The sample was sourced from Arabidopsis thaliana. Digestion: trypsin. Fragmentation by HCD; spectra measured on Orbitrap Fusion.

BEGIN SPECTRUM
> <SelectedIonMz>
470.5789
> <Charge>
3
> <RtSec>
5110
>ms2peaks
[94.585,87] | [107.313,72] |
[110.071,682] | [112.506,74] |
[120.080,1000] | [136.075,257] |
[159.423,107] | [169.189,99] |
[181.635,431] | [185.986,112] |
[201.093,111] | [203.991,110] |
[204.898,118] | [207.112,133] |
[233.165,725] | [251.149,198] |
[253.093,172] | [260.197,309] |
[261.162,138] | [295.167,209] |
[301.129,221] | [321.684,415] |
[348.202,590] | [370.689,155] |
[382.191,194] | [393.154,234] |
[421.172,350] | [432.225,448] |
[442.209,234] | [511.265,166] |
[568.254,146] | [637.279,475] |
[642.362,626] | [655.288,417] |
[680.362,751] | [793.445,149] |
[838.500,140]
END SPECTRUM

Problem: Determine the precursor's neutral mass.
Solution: Evaluating 3 × (m/z − 1.00728) gives 1408.715 Da.

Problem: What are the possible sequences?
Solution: LMHDASLPLHYL (almost certain)

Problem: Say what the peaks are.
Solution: 110.07: imm H | 136.08: imm Y | 295.17: y2 | 321.68: y5 2+ | 348.20: internal-PLH | 382.19: b3 | 432.23: y3 | 511.27: internal-PLHY | 568.25: b5 | 637.28: b6-H2O | 642.36: y5 | 655.29: b6